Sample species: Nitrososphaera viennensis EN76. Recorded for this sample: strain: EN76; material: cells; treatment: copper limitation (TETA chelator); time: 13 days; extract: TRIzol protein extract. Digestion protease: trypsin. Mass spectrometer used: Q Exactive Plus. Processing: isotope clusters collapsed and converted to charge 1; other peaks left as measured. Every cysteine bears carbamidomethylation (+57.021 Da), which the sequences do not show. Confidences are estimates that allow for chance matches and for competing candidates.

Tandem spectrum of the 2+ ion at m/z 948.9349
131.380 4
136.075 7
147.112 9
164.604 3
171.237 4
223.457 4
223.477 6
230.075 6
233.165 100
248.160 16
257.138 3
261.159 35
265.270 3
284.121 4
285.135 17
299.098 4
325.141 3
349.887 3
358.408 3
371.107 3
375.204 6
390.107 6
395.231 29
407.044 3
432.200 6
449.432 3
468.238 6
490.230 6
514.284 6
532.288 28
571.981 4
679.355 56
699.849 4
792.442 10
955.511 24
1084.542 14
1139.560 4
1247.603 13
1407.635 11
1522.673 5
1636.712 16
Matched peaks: 147.112 (y1 +K) | 248.160 (y2 +T) | 395.231 (y3 +F) | 532.288 (y4 +H) | 679.355 (y5 +F) | 792.442 (y6 +I) | 955.511 (y7 +Y) | 1084.542 (y8 +E) | 1247.603 (y9 +Y) | 1407.635 (y10 +C) | 1522.673 (y11 +D) | 1636.712 (y12 +N) | 261.159 (b2 +FL) | 375.204 (b3 +N) | 490.230 (b4 +D) | 514.284 (y4-H2O) | 233.165 (a2) | 230.075 (internal ND) | 257.138 (internal FH-CO) | 285.135 (internal FH) | 390.107 (internal NDC) | 432.200 (internal FHF) | 136.075 (imm(Y))
Match: FLNDCYEYIFHFTK (confidence 99%)
PTMs: only the fixed ones
Monoisotopic mass: 1895.8553 Da
Bond coverage: 12 of 13
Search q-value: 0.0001
Organism: Nitrososphaera viennensis